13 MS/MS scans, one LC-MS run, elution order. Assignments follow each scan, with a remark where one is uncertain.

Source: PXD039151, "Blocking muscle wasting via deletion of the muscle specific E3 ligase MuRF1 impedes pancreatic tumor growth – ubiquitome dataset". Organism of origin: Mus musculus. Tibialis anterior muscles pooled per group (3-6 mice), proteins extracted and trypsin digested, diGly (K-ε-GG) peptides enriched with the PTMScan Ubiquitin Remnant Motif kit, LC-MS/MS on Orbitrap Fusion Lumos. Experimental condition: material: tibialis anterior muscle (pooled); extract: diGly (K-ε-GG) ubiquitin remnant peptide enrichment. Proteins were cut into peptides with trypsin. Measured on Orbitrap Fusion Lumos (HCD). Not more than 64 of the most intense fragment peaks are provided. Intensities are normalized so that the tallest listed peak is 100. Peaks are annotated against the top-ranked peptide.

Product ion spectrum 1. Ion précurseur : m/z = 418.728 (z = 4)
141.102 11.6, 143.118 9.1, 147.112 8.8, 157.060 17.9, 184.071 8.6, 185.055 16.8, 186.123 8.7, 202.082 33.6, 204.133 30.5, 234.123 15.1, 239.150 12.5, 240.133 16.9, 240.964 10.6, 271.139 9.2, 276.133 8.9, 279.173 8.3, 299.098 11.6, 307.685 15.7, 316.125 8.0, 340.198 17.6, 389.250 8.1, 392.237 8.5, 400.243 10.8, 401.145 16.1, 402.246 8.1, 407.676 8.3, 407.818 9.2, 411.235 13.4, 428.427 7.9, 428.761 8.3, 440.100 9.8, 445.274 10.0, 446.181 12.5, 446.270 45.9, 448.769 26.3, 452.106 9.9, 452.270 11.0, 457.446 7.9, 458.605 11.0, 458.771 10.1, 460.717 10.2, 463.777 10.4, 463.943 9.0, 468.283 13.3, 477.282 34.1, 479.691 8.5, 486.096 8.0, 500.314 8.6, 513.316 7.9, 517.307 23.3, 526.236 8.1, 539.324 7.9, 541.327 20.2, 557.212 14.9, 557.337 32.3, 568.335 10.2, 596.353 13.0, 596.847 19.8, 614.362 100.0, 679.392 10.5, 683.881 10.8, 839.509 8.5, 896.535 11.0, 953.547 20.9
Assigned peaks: y1 +K 147.112; y2 +G 204.133; y3 +K(gg) 446.270; y4 +A 517.307; y5 +P 614.362; y5^2+ 307.685; y7 +PK(gg) 953.547; y7^2+ 477.282; y8^2+ +K 541.327; b2 +SN 202.082; b3 +N 316.125; y2-18 186.123; y9-17^2+ 596.847; b2-18 184.071; b2-17 185.055; b3-17 299.098; internal FQ 276.133; internal PK(gg) 340.198; internal K(gg)PA 411.235; internal QKPK(gg) 596.353
Hits:
- SNNFQKPK(gg)PAK(gg)GK | 0.85

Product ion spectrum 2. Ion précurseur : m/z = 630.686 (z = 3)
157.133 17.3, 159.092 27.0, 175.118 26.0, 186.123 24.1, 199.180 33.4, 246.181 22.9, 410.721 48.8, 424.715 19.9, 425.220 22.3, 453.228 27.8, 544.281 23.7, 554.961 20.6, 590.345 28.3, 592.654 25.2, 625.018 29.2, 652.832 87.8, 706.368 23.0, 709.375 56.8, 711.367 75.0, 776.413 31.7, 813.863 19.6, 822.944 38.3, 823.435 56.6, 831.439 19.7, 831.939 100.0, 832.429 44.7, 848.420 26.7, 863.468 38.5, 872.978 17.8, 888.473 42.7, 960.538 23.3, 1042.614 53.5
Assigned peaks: y2 +VK 246.181; y10 1042.614; y11^2+ +H 590.345; b5 711.367; b6 +H 848.420; b6^2+ 424.715; b7^2+ +G 453.228; b11^2+ 652.832; b12^2+ +I 709.375; b14^2+ +LN 822.944; b9-18^2+ 544.281; b15-18^2+ 863.468; W immonium 159.092
Hits:
- LRNW(kyn)HHGLSAQILNVK | 0.35

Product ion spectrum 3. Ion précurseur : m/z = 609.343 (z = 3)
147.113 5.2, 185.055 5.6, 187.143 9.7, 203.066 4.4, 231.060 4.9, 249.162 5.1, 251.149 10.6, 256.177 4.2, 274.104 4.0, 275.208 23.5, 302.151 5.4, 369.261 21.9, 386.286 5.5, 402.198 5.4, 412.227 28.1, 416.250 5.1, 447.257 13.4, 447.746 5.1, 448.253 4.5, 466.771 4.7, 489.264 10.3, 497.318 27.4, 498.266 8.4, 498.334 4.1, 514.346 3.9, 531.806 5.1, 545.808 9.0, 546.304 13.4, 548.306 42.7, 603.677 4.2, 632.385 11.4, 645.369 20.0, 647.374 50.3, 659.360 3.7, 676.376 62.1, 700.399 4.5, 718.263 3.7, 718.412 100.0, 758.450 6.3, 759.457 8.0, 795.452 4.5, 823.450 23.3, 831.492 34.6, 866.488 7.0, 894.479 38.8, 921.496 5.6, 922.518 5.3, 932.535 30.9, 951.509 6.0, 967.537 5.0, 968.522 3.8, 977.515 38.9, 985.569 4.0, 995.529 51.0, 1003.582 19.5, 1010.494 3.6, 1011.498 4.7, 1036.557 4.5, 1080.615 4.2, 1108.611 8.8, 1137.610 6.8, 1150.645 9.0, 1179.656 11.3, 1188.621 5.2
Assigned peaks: none
Hits: unassigned

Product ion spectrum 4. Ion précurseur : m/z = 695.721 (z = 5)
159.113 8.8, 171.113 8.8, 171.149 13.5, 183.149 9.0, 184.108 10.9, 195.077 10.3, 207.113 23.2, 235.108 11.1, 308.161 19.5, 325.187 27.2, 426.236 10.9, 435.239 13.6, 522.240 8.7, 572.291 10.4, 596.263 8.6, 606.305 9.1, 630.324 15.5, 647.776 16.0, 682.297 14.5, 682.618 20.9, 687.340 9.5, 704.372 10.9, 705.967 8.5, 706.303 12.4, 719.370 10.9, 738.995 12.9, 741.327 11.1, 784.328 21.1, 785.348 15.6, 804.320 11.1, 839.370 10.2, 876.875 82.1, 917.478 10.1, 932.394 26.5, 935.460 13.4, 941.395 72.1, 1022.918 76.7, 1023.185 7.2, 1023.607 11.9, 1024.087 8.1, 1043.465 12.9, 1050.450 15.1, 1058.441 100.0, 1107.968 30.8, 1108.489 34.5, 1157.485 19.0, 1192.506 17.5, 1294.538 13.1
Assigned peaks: y3 +C(cam)KK 435.239; y4 +H 572.291; y5 +F 719.370; y8 +DYC(cam) 1157.485; y9 +H 1294.538; y9^2+ 647.776; y11^2+ +SW 784.328; y13^2+ +GQ 876.875; y14^2+ +E 941.395; y15^2+ +Y 1022.918; y15^3+ 682.297; y16^2+ +A 1058.441; y16^3+ 705.967; y17^2+ +V 1107.968; y17^3+ 738.995; b3 +NPI 325.187; b4 +T 426.236; b6 +GF 630.324; b7 +G 687.340; y12-18^2+ 839.370; y14-18^2+ 932.394; y19-17^2+ 1192.506; b2-17 195.077; b3-17 308.161; a2 184.108; internal VA 171.113; internal AY-28 207.113; internal AY 235.108; y16^3+ 13C 706.303
Hits:
- NPITGFGK(gg)GSSVVAYEGQSWHDYC(cam)FHC(cam)KK picked at isotope +1 | 0.99

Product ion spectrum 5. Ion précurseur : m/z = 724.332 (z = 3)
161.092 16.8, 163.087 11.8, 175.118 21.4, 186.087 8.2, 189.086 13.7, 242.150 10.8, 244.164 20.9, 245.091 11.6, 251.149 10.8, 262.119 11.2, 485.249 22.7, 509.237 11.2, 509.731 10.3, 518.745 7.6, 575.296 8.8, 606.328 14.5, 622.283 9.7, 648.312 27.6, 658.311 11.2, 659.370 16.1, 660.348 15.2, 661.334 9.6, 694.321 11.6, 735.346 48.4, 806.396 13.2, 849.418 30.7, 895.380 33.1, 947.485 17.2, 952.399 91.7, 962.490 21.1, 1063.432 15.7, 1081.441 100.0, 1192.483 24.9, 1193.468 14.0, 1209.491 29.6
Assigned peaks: y1 +R 175.118; y3 +YF 485.249; y4 +Y 648.312; y5 +S 735.346; y6 +C(cam) 895.380; y7 +G 952.399; y8 +E 1081.441; y9 +Q 1209.491; b2 +TS 189.086; b5 +W(kyn)KV 606.328; b7 +DQ 849.418; b8 +L 962.490; y8-18 1063.432; y9-17 1192.483; a2 161.092; internal QL 242.150
Hits:
- TSW(kyn)KVDQLQEGC(cam)SYYFR | 0.85

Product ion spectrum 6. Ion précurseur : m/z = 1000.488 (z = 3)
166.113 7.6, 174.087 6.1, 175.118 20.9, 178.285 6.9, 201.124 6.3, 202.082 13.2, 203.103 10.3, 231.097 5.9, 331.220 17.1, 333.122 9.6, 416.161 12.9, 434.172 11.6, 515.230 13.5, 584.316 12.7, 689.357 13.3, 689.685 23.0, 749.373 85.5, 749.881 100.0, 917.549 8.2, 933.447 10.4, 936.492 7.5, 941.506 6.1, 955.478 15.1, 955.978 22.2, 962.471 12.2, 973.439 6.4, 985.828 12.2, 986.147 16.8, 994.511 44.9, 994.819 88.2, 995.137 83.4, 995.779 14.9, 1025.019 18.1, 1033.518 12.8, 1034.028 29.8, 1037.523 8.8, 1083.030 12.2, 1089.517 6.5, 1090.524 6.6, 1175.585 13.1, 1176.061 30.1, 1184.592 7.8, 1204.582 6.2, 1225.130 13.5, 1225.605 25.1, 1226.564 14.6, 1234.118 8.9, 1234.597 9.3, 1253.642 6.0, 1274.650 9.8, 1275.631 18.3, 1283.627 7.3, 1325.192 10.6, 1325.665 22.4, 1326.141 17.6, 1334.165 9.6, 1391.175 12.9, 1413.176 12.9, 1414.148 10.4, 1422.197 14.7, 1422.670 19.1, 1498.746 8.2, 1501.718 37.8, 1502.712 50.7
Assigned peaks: y1 +R 175.118; y2 +R 331.220; y2^2+ 166.113; y9^2+ 584.316; y13^2+ 749.373; y17^2+ 955.478; y18^2+ +R 1033.518; b2 +NS 202.082; b3 +M 333.122; b4 +T 434.172; b9 1089.517; b13 1501.718; y8-17 1037.523; y18-17^2+ 1025.019; b4-18 416.161; b5-18 515.230; a2 174.087; y13^2+ 13C 749.881; y17^2+ 13C 955.978; y18^2+ 13C 1034.028; b9 13C 1090.524; b13 13C 1502.712
Hits:
- NSMTVVWDRPTVDGGSEINGYFLERR picked at isotope +1 | 0.40

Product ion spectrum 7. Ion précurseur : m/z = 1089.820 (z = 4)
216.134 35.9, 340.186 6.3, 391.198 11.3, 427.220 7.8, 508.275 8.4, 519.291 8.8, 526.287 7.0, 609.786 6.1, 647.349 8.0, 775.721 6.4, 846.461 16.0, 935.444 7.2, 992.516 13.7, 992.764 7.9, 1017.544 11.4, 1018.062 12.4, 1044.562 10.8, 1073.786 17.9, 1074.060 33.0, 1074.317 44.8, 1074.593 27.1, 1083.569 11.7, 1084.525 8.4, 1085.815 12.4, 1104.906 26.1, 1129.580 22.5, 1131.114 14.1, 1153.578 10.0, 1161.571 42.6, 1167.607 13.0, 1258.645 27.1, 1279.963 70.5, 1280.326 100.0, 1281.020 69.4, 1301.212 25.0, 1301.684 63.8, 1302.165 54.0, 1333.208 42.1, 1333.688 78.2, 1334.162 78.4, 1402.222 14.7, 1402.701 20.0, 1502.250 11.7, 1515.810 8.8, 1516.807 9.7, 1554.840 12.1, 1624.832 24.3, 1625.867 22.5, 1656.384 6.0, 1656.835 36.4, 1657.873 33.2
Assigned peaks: none
Hits: no confident match

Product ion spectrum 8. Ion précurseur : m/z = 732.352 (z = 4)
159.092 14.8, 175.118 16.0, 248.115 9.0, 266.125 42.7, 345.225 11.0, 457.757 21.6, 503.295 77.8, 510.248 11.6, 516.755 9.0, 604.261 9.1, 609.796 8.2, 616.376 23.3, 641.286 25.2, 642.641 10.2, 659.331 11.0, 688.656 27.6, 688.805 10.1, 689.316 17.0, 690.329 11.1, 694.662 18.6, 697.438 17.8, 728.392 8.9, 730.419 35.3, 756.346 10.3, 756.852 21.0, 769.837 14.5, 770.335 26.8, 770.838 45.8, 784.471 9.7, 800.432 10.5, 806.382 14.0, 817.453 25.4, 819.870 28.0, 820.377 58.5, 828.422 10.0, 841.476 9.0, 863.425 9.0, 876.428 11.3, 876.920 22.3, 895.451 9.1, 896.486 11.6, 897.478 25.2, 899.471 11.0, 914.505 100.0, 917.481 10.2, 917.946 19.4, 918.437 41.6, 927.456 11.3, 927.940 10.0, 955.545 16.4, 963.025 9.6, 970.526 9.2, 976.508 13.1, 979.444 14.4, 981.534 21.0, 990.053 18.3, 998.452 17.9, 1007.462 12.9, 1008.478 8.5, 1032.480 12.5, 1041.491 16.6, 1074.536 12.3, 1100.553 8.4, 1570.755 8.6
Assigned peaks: y1 +R 175.118; y3 +GL 345.225; y5 +GT 503.295; y6 +L 616.376; y7 +N 730.419; y8 +S 817.453; y9 +P 914.505; y9^2+ 457.757; y10 +C(cam) 1074.536; y21^3+ 806.382; b3 +AGH 266.125; b5 +PF 510.248; b6 +M 641.286; b12^2+ 688.805; b13^2+ +Y 770.335; b14^2+ +V 819.870; y8-17 800.432; y9-18 896.486; y9-17 897.478; b3-18 248.115; W immonium 159.092; b13^2+ 13C 770.838
Hits:
- AGHPFMW(ox)N(-nh3)EHLGYVLTC(cam)PSNLGTGLR | 0.50
- AGHPFM(ox)WN(-nh3)EHLGYVLTC(cam)PSNLGTGLR | 0.10
- AGHPFMWN(-nh3)EH(ox)LGYVLTC(cam)PSNLGTGLR | 0.10
The peaks do not settle the modification site.

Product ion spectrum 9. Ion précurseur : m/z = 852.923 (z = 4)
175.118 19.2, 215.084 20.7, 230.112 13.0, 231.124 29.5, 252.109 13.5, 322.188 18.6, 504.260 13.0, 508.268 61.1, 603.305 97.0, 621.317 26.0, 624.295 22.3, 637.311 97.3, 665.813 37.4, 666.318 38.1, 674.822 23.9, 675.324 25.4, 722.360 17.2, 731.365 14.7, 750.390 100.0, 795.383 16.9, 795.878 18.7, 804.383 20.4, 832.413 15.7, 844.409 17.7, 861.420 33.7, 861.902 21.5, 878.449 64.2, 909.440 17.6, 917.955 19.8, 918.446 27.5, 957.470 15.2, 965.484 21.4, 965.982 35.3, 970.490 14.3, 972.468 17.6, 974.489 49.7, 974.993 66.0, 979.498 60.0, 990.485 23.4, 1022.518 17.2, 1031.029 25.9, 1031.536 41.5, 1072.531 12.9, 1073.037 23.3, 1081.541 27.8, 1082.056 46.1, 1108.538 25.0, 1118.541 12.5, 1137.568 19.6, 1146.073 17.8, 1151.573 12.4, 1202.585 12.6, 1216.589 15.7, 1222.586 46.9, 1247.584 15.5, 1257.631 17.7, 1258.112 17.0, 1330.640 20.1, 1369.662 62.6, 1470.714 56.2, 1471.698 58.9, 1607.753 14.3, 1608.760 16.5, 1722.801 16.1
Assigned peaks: y1 +R 175.118; y2 +F 322.188; y3 +W 508.268; y4 +E 637.311; y5 +I 750.390; y6 +Q 878.449; y7 +T 979.498; y8 +E 1108.538; y9 +N 1222.586; y10 +F 1369.662; y11 +T 1470.714; y12 +H 1607.753; y12^2+ 804.383; y13^2+ +N 861.420; y14^2+ +L 917.955; y15^2+ +L 974.489; y16^2+ +I 1031.029; y17^2+ +T 1081.541; y18^2+ +E 1146.073; b5 621.317; b7 +PN 832.413; b9 +GT 990.485; b10 +Q 1118.541; b11 +E 1247.584; b11^2+ 624.295; b12^2+ +T 674.822; b13^2+ +I 731.365; b22^3+ 844.409; y12-18^2+ 795.383; y12-17^2+ 795.878; y14-17^2+ 909.440; y15-18^2+ 965.484; y15-17^2+ 965.982; y16-17^2+ 1022.518; y17-18^2+ 1072.531; y17-17^2+ 1073.037; y18-17^2+ 1137.568; b5-18 603.305; b9-18 972.468; b12-18 1330.640; b12-18^2+ 665.813; b12-17^2+ 666.318; b13-18^2+ 722.360; b22-17^2+ 1257.631; b27-18^2+ 1608.760; a2 215.084; internal TQ 230.112; internal NH 252.109; b12^2+ 13C 675.324; y15^2+ 13C 974.993; y16^2+ 13C 1031.536
Hits:
- C(pyrocam)VIKHPNGTQETILLNHTFNETQIEWFR | 0.70

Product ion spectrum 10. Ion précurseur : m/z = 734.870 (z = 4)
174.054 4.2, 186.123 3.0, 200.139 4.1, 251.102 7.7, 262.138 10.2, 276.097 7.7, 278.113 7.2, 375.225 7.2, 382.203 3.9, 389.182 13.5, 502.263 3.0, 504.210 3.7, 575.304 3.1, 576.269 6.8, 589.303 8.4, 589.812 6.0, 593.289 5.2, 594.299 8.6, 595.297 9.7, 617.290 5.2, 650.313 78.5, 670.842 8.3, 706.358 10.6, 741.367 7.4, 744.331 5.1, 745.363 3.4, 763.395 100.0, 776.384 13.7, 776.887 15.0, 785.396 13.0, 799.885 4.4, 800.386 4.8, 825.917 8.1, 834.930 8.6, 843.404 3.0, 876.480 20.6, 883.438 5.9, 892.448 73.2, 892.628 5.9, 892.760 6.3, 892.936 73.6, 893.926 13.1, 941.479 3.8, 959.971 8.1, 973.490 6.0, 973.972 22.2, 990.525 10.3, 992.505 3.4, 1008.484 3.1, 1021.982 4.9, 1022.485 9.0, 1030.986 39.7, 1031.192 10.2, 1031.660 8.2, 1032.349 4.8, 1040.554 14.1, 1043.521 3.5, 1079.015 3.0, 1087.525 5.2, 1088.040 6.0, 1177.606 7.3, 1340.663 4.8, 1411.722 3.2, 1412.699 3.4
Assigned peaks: y2 +DK 262.138; y3 +L 375.225; y4 +W(diox) 593.289; y5 +G 650.313; y6 +I 763.395; y6^2+ 382.203; y7 +I 876.480; y8 +N 990.525; b2 +GK 186.123; b6 594.299; b7 +F 741.367; b9 +SL 941.479; b10 +V 1040.554; b11 +H 1177.606; b11^2+ 589.303; b12 +Y 1340.663; b12^2+ 670.842; b13 +A 1411.722; b13^2+ 706.358; b15^2+ +GT 785.396; b16^2+ +V 834.930; b17^2+ +D 892.448; b17^3+ 595.297; b18^2+ +Y 973.972; b19^2+ +N 1030.986; b20^2+ +I 1087.525; y4-17 576.269; y8-17 973.490; b15-18^2+ 776.384; b15-17^2+ 776.887; b16-18^2+ 825.917; b17-18^2+ 883.438; b19-18^2+ 1021.982; b19-17^2+ 1022.485; b20-17^2+ 1079.015; internal KA 200.139; internal GW(diox) 276.097; internal YN 278.113; internal IGW(diox) 389.182; internal IIGW(diox) 502.263; internal GW(diox)LD 504.210
Hits:
- GKAEAHFSLVHYAGTVDYNIIGW(diox)LDK | 0.90

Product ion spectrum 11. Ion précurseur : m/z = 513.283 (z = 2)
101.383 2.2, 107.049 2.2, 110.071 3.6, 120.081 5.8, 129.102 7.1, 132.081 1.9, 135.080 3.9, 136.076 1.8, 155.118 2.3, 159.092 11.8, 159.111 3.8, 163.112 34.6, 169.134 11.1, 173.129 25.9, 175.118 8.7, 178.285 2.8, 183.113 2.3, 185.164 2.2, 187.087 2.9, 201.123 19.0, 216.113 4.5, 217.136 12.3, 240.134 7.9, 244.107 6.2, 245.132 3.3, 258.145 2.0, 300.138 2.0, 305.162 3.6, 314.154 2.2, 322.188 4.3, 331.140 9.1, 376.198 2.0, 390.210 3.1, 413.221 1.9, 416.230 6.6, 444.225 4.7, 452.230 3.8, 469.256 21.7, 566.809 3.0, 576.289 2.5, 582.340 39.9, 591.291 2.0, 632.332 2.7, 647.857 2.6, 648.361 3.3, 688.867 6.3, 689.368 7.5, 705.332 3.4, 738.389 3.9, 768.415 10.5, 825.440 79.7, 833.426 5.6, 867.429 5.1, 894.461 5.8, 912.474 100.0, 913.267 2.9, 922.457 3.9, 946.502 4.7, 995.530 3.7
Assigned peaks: y1 +R 175.118; y2 +F 322.188; y3 +F 469.256; y4 +L 582.340; y5 +W 768.415; y6 +G 825.440; y6^2+ 413.221; y7 +S 912.474; b2 +IS 201.123; b3 +G 258.145; b4 +W 444.225; y2-17 305.162; y3-17 452.230; y5-17^2+ 376.198; y7-18 894.461; b2-18 183.113; b3-18 240.134; b7-18 833.426; a2 173.129; a4 416.230; internal GW-28 216.113; internal GW 244.107; internal SGW 331.140; F immonium 120.081; W immonium 159.092
Hits:
- ISGWLFFR | 0.99

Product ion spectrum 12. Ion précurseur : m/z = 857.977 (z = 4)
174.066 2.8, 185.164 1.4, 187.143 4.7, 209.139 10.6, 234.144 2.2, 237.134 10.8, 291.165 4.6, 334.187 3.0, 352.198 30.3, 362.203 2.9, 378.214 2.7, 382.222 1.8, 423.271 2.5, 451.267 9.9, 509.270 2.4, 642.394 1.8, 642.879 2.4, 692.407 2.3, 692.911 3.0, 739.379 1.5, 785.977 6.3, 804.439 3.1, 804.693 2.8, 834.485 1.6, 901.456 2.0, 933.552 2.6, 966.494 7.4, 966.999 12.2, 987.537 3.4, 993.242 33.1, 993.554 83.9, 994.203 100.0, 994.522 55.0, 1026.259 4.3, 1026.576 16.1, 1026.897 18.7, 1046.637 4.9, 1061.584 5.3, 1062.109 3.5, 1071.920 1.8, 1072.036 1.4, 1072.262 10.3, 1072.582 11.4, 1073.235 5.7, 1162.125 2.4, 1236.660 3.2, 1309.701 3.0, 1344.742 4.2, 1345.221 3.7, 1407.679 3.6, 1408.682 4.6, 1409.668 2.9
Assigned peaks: y2 +SK 234.144; y3 +G 291.165; y4 +A 362.203; y5 +F 509.270; y13 1408.682; y18^2+ 966.999; y28^3+ 993.554; y29^3+ +V 1026.576; y30^3+ +H 1072.262; y30^4+ 804.439; b3 +TIH 352.198; b4 +V 451.267; b12^2+ 642.879; b13^2+ +V 692.407; b3-18 334.187; a2 187.143; a4 423.271; internal PAGR 382.222; b13^2+ 13C 692.911; y30^4+ 13C 804.693
Hits:
- TIHVPAGRPIELVIPITGRP(ox)PPTASWFFAGSK | 0.10
- TIHVPAGRPIELVIPITGRPP(ox)PTASWFFAGSK | 0.10
- TIHVPAGRPIELVIPITGRPPP(ox)TASWFFAGSK | 0.10
- TIHVPAGRPIELVIPITGRPPPTASW(ox)FFAGSK | 0.05
The peaks do not settle the modification site.

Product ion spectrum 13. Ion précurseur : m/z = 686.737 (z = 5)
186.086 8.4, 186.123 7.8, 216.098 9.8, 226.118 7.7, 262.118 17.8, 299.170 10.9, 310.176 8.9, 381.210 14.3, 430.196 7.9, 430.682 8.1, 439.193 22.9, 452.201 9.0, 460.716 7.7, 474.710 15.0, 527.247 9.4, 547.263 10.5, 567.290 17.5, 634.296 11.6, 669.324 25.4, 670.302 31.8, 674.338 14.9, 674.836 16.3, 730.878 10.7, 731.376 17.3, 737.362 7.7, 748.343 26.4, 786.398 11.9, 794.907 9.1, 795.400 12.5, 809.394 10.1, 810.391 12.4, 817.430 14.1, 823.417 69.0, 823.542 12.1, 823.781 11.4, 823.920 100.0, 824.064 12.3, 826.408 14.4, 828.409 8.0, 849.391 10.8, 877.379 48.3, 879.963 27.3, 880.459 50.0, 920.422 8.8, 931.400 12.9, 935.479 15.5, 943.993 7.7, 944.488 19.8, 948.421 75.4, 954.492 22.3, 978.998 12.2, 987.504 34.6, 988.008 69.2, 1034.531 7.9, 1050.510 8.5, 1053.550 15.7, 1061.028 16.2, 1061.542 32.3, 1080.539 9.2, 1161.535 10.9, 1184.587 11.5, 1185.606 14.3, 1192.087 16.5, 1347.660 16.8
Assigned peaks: y2 +YK 310.176; y3 +A 381.210; y4 +W 567.290; y6 +HL 817.430; y7 +H 954.492; y8 +V 1053.550; y9 +M 1184.587; y10 +Y 1347.660; y10^2+ 674.338; y11^2+ +L 730.878; y12^2+ +Q 794.907; y13^2+ +G 823.417; y14^2+ +I 879.963; y15^2+ +Q 943.993; y16^2+ +S 987.504; y17^2+ +F 1061.028; b4 547.263; b5 +S 634.296; b6 +N 748.343; b7 +E 877.379; b7^2+ 439.193; b8 +A 948.421; b8^2+ 474.710; b11 +VGG 1161.535; y12-17^2+ 786.398; y15-17^2+ 935.479; y16-17^2+ 978.998; b7-18^2+ 430.196; b7-17^2+ 430.682; b8-17 931.400; a8 920.422; internal GQ 186.086; internal SQ 216.098; internal GGF 262.118; internal QIG 299.170; y10^2+ 13C 674.836; y11^2+ 13C 731.376; y13^2+ 13C 823.920; y14^2+ 13C 880.459; y15^2+ 13C 944.488; y16^2+ 13C 988.008
Hits:
- FRQDSNEAVGGFFSQIGQLYMVHHLWAYK picked at isotope +1 | 0.40
- FRQDSNEAVGGFFSQ(deam)IGQLYMVHHLWAYK | 0.40